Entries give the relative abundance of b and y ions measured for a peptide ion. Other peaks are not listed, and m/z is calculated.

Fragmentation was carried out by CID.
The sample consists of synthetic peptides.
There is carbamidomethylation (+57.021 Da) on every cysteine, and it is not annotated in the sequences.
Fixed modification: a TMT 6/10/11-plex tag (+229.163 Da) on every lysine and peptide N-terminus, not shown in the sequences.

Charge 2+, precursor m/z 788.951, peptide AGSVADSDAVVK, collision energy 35
301.207 7 b1
358.229 5 b2
376.276 41 y1
445.261 19 b3
475.344 32 y2
517.290 2 y8(2+)
544.329 21 b4
566.824 1 y9(2+)
574.413 11 y3
615.366 18 b5
645.450 95 y4
730.393 100 b6
760.477 8 y5
817.425 5 b7
847.509 78 y6
932.452 83 b8
962.536 17 y7
1003.489 16 b9
1033.573 28 y8
1102.558 31 b10
1132.641 7 y9
1201.626 30 b11
1219.673 8 y10
1276.695 13 y11

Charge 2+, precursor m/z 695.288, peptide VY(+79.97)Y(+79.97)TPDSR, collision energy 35
262.151 55 y2
329.239 4 b1
377.178 1 y3
474.231 10 y4
572.268 2 b2
575.278 1 y5
815.298 3 b3
818.308 4 y6
916.346 12 b4
1061.338 5 y7
1128.425 100 b6
1215.457 3 b7

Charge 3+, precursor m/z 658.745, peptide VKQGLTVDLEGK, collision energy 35
329.239 3 b1
343.752 3 b2(2+)
376.276 3 y1
407.781 3 b3(2+)
433.297 36 y2
436.292 10 b4(2+)
492.834 20 b5(2+)
543.358 36 b6(2+)
562.340 24 y3
592.892 23 b7(2+)
650.405 100 b8(2+)
675.424 37 y4
706.948 30 b9(2+)
771.469 46 b10(2+)
790.451 26 y5
799.980 3 b11(2+)
814.555 2 b3
823.498 10 y11(2+)
871.577 2 b4
889.519 7 y6
984.661 2 b5
990.567 10 y7
1160.672 2 y9

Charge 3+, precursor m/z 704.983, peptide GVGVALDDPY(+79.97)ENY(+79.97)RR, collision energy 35
344.650 3 y4(2+)
386.260 2 b2
409.171 1 y5(2+)
443.282 2 b3
530.686 19 y6(2+)
542.350 6 b4
574.250 4 y3
579.212 100 y7(2+)
613.387 10 b5
636.726 18 y8(2+)
688.293 11 y4
694.239 5 y9(2+)
726.471 4 b6
750.781 3 y10(2+)
786.300 3 y11(2+)
817.335 3 y5
835.834 1 y12(2+)
841.498 26 b7
864.345 1 y13(2+)
956.525 62 b8
969.916 4 b14(2+)
1060.365 2 y6
1157.418 2 y7
1296.607 1 b10

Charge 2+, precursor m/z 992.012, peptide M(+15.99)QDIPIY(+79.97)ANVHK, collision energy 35
376.276 3 y1
377.206 1 b1
513.335 2 y2
612.403 1 y3
620.291 10 b3
733.375 10 b4
943.512 100 b6
1040.513 1 y6
1153.597 3 y7
1250.650 14 y8
1363.734 8 y9

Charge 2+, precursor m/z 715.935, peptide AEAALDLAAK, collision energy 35
301.207 8 b1
376.276 20 y1
430.250 27 b2
447.313 27 y2
501.287 19 b3
518.350 24 y3
572.324 32 b4
631.434 87 y4
685.408 24 b5
746.461 28 y5
800.435 100 b6
859.545 20 y6
913.519 23 b7
930.582 17 y7
984.556 27 b8
1001.619 25 y8
1055.593 16 b9
1130.662 12 y9

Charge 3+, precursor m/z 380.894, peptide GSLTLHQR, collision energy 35
175.119 9 y1
220.622 38 y3(2+)
277.164 21 y4(2+)
287.192 2 b1
303.178 50 y2
327.688 18 y5(2+)
419.753 26 b6(2+)
440.236 100 y3
483.782 7 b7(2+)
487.308 23 b3
553.320 42 y4
588.355 26 b4
654.368 7 y5
701.440 15 b5

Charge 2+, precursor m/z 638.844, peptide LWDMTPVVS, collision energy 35
205.118 9 y2
401.239 39 y4
502.287 4 y5
775.401 17 b4
876.449 100 b5
1072.570 65 b7

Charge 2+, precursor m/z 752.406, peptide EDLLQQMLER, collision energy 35
304.162 2 y2
359.213 18 b1
402.705 5 y6(2+)
417.246 4 y3
474.240 100 b2
548.286 8 y4
587.324 41 b3
676.345 10 y5
700.408 44 b4
804.403 20 y6
828.466 28 b5
917.487 25 y7
956.525 34 b6
1030.571 93 y8
1087.566 24 b7
1145.598 28 y9
1200.650 14 b8
1329.692 27 b9